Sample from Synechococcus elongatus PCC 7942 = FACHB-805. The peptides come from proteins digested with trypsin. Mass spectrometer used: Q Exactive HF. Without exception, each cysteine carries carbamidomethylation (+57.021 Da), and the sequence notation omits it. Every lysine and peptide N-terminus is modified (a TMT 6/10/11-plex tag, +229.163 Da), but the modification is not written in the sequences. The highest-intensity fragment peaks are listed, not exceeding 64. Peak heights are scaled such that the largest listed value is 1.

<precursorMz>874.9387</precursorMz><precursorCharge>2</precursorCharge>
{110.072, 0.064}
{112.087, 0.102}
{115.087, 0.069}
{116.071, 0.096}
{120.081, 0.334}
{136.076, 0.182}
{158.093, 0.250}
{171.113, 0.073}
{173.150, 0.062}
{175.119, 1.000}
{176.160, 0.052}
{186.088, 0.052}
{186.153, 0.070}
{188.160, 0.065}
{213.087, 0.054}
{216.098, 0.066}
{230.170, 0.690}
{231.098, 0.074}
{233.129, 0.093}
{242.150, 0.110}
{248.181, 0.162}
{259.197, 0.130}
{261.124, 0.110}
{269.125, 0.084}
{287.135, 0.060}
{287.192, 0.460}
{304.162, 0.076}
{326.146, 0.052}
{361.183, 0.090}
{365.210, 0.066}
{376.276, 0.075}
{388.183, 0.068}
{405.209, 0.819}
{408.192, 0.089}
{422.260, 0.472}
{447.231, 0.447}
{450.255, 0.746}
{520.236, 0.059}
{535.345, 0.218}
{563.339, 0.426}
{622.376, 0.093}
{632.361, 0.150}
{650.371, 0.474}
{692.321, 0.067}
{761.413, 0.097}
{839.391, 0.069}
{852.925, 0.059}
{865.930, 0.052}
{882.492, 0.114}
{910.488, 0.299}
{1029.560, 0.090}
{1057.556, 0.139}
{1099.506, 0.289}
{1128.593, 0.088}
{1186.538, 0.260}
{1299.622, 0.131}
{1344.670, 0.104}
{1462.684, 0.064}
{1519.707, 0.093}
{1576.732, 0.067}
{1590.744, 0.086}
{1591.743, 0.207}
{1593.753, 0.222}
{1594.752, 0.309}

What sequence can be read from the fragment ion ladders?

Precursor m/z 874.9387 at 2+ works out to 1747.863 Da neutral mass.

y ions read from the C-terminal end; the starting point is water plus a proton (19.018):
y1 175.119: +156.101 = R
y2 304.162: +129.043 = E
y3 405.209: +101.047 = T
y4 520.236: +115.027 = D
y6 692.321: +172.085 = a gap that may be A + T (this step gives no order)
y7 839.391: +147.070 = F
y9 1099.506: +260.115 = a gap that may be L/I + M(+15.99), or P + Y (this step gives no order)
y10 1186.538: +87.032 = S
y11 1299.622: +113.084 = L/I
y12 1462.684: +163.062 = Y
Taking the last y ion from MH+ leaves 286.19 = G with the terminal +229.16

For the b series, read from the N-terminus and start from a proton (1.007):
b1 287.192: +286.185 = G with the terminal +229.16
b2 450.255: +163.063 = Y
b3 563.339: +113.084 = L/I
b4 650.371: +87.032 = S
b6 910.488: +260.117 = a gap that may be L/I + M(+15.99), or P + Y (this step gives no order)
b7 1057.556: +147.068 = F
b8 1128.593: +71.037 = A
b10 1344.670: +216.077 = a gap that may be D + T, or E + S (this step gives no order)
From: last b ion; to: whole peptide (MH+ - H2O); difference: 386.19 = a stretch that the mass alone does not identify

Between the cleavages of b 1128.593 and y 520.236, by the precursor mass: 101.05 = T

Combined: GYLS[gap 260.117]FATDTER. These steps give only the mass of each gap. I and L are not distinguished.

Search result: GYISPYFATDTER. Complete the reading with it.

260.117: PY, 260.116 by calculation
Calculated mass 1747.862 Da; observed 1747.863 Da.

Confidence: secure
Marked peaks: y1 (175.119), y3 (405.209), b2 (450.255), whole tag (230.170), b4 (650.371), a2 (422.260), b1 (287.192), b3 (563.339), immonium F (120.081), b6 (910.488), y9 (1099.506), y10 (1186.538), y1-NH3 (158.093), a3 (535.345), immonium Y (136.076), b4-H2O (632.361), b7 (1057.556), y11 (1299.622), a1 (259.197), a6 (882.492), int. PY (261.124), b10 (1344.670), immonium R-NH3 (112.087), a4 (622.376), int. PY-CO (233.129), a7 (1029.560), int. PYF (408.192), b8 (1128.593), y2 (304.162), int. TE (231.098), y7 (839.391), y3-NH3 (388.183), y6 (692.321), y12 (1462.684), y2-NH3 (287.135), y4 (520.236), int. TE-H2O (213.087), parent-H2O++ (865.930)